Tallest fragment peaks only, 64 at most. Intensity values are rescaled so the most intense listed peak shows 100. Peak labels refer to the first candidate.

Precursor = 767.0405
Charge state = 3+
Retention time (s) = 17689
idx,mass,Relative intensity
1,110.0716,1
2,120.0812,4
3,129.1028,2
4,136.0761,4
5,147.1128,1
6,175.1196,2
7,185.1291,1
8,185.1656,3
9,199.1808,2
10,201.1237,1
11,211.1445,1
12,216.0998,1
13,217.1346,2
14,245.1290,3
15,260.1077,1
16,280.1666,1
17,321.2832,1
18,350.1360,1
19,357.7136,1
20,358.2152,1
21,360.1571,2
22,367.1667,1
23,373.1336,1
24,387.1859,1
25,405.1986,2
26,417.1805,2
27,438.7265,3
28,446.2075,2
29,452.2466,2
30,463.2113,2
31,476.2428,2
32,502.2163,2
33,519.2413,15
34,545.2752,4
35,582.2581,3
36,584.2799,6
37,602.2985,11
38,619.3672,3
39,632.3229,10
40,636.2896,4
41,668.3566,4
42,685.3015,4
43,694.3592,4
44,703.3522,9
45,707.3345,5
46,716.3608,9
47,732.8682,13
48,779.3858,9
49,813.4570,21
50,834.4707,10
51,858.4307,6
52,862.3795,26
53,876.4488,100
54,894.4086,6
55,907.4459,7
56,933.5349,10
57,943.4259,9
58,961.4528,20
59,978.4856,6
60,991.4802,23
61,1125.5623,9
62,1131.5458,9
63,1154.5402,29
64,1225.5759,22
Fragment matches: 147.1128 [y1], 405.1986 [y3], 519.2413 [y4], 632.3229 [y5], 779.3858 [y6], 876.4488 [y7], 438.7265 [y7 2+], 991.4802 [y8], 1154.5402 [y9], 1225.5759 [y10], 260.1077 [b2], 545.2752 [b5], 602.2985 [b6], 862.3795 [b8], 961.4528 [b9], 129.1028 [y1-H2O], 387.1859 [y3-H2O], 502.2163 [y4-NH3], 858.4307 [y7-H2O], 584.2799 [b6-H2O], 185.1291 [int. AL], 217.1346 [int. PF-CO], 245.1290 [int. PF], 350.1360 [int. AYD], 358.2152 [int. PFI], 360.1571 [int. MEV], 373.1336 [int. NEE], 417.1805 [int. GMEV], 446.2075 [int. C[Carbamidomethyl]TAL], 120.0812 [imm F], 136.0761 [imm Y]
Leading candidate: VC[Carbamidomethyl]TALGMEVLAYDPFINEEK - very high, 99%
Formula: C102H159N23O33S2
Calculated mass: 2298.0912 Da
Intensity explained: 66%
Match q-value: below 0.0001
Residues the ladder does not order: V1-C2, T3-L5, M7-E8

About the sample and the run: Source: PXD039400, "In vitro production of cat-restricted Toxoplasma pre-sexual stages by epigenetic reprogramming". Species listed for the study: Homo sapiens and Toxoplasma gondii RH. Recorded for this sample: strain: RH AP2XII-1 mAID / AP2XI-2 mAID; material: infected human foreskin fibroblast cells; genotype: AP2XII-1 and AP2XI-2 conditional double knockdown (auxin-inducible degron); treatment: indole-3-acetic acid (AP2 depletion); time: 48 h; medium: DMEM with 10% fetal bovine serum. Proteins were digested with trypsin. The measurements were made on Q Exactive HF.